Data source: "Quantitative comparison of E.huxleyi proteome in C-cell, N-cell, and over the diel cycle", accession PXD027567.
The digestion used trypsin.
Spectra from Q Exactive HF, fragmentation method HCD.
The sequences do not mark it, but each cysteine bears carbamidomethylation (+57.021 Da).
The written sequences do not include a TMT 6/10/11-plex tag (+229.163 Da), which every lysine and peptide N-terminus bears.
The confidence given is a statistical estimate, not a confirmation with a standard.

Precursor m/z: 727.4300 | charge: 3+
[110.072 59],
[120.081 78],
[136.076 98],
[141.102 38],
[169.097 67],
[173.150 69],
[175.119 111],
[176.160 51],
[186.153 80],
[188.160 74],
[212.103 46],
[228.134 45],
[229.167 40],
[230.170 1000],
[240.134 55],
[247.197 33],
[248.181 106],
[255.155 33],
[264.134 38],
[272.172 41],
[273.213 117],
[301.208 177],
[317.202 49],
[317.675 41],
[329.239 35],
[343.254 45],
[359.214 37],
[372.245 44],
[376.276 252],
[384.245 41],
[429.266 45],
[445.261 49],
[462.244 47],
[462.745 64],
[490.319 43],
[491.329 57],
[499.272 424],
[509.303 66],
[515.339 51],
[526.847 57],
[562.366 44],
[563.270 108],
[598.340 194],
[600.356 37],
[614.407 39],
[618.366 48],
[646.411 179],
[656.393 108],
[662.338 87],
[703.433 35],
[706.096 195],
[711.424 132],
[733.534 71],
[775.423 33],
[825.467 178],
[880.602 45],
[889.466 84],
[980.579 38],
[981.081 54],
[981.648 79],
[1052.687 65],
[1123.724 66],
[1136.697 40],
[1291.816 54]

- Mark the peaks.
  376.276 -> y1+ +K | 733.534 -> y2+ +K | 880.602 -> y3+ +F | 981.648 -> y4+ +T | 491.329 -> y4++ | 1052.687 -> y5+ +A | 526.847 -> y5++ | 1123.724 -> y6+ +A | 562.366 -> y6++ | 1291.816 -> y8+ +PA | 646.411 -> y8++ | 703.433 -> y9++ +N | 301.208 -> b1+ +A | 563.270 -> b3+ +M[Oxidation]D | 662.338 -> b4+ +V | 775.423 -> b5+ +L | 889.466 -> b6+ +N | 384.245 -> b2-CH4SO+ | 499.272 -> b3-CH4SO+ | 598.340 -> b4-CH4SO+ | 711.424 -> b5-CH4SO+ | 825.467 -> b6-CH4SO+ | 273.213 -> a1+ | 706.096 -> p-CH4SO+++ | 240.134 -> int(PAA) | 120.081 -> immonium F | 230.170 -> intact tag

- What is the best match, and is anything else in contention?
  AM[Oxidation]DVLNPAAATFKK
Match confidence: firm
Other contenders: none close

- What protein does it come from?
  Large ribosomal subunit protein uL4 C-terminal domain-containing protein (EHUX00137_LOCUS35059, A0A7S3TA72), residues 333 to 346 (shared; other genes: 1).